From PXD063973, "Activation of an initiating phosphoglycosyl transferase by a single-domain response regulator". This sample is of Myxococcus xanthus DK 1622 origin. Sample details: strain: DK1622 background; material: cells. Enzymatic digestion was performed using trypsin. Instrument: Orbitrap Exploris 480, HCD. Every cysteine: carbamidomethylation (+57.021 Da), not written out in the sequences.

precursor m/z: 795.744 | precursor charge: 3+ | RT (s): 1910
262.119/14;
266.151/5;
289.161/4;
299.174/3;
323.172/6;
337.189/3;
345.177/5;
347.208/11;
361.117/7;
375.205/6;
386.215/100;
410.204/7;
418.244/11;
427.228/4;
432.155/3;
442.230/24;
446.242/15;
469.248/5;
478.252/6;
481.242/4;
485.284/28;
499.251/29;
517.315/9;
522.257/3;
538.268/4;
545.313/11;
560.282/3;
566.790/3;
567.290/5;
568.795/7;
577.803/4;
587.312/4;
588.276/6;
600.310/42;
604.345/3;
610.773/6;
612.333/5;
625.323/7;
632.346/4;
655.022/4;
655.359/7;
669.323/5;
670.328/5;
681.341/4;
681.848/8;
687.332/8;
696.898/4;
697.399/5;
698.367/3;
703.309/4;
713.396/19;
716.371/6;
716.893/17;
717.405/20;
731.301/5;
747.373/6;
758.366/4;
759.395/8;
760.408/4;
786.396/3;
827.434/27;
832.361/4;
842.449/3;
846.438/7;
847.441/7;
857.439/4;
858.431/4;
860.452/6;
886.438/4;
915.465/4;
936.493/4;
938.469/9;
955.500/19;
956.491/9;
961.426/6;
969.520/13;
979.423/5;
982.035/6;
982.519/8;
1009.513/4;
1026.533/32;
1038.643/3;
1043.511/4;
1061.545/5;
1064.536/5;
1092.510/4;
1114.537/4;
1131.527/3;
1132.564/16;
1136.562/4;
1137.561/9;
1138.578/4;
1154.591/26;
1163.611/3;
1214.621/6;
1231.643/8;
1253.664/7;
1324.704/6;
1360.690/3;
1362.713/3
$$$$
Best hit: GFGLAVSDVSQAVQAQNLDVPGGR
Certainty: very high, 99%
Runners-up: none in contention
PTMs: none; Intensity explained: 59%; Bonds covered: 18 of 23; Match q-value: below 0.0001; Observed mass: 2384.210 Da; Order not shown by the fragments: G1-G3, S10-Q11, G22-R24
Fragment annotation:
m/z 386.22: y4+
m/z 600.31: y6+
m/z 1026.53: y10+
m/z 485.28: y5+
m/z 827.43: y8+
m/z 1154.59: y11+
m/z 442.23: NLDV internal
m/z 955.50: y9+
m/z 713.40: y7+
m/z 1132.56: b12+
m/z 446.24: b5+
m/z 262.12: b3+
m/z 545.31: b6+
m/z 418.24: a5+
m/z 347.21: a4+
m/z 517.32: a6+
m/z 1137.56: y11-NH3+
m/z 938.47: y9-NH3+
m/z 1231.64: b13+
m/z 568.80: y11-H2O++
m/z 846.44: b9+
m/z 1253.66: y12+
m/z 1214.62: b13-NH3+
m/z 375.21: b4+
m/z 478.25: y9++
m/z 1324.70: y13+
m/z 747.37: b8+
m/z 469.25: y9-H2O++
m/z 1061.55: b11+
m/z 632.35: b7+
m/z 1043.51: b11-H2O+
m/z 577.80: y11++
m/z 1009.51: y10-NH3+
m/z 427.23: QAVQ internal
m/z 915.47: b10-H2O+
m/z 289.16: y3+
m/z 299.17: QAV internal
m/z 604.35: a7+